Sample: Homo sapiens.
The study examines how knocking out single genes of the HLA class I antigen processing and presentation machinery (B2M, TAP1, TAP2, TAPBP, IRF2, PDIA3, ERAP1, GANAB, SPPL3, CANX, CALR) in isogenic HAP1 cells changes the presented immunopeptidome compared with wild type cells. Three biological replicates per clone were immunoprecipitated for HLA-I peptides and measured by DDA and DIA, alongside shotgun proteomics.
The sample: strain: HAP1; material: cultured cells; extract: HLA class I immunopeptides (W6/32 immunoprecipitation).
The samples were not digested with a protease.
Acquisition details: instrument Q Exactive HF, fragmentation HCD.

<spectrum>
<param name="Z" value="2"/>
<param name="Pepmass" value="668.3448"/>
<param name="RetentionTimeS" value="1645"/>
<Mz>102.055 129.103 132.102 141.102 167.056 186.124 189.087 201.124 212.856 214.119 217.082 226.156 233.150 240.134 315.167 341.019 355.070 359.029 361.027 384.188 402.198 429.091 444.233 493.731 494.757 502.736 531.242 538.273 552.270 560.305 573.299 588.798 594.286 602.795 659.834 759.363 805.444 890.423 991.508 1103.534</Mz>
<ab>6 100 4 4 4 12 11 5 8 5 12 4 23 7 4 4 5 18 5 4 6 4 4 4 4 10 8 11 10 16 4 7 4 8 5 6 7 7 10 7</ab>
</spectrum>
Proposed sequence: SEKGESSGKNVTL (99%)
Modifications: none
Chemical formula: C54H94N16O23
Theoretical neutral mass: 1334.6678 Da
Intensity explained: 43%
Bond coverage: 8 of 12
Protein: Large ribosomal subunit protein uL4 (RPL4, P36578)
Position in protein: 12-24
Identified fragments: E immonium (102.06), y1+ (132.10), a2+ (189.09), b2+ (217.08), y2+ (233.15), internal EKG (315.17), b4-H2O+ (384.19), b4+ (402.20), b10-H2O++ (493.73), b10++ (502.74), b5+ (531.24), b11++ (552.27), y11++ (560.31), b12-NH3++ (594.29), b12++ (602.80), precursor-NH3++ (659.83), y8+ (805.44), b9+ (890.42), y10+ (991.51), b11+ (1103.53)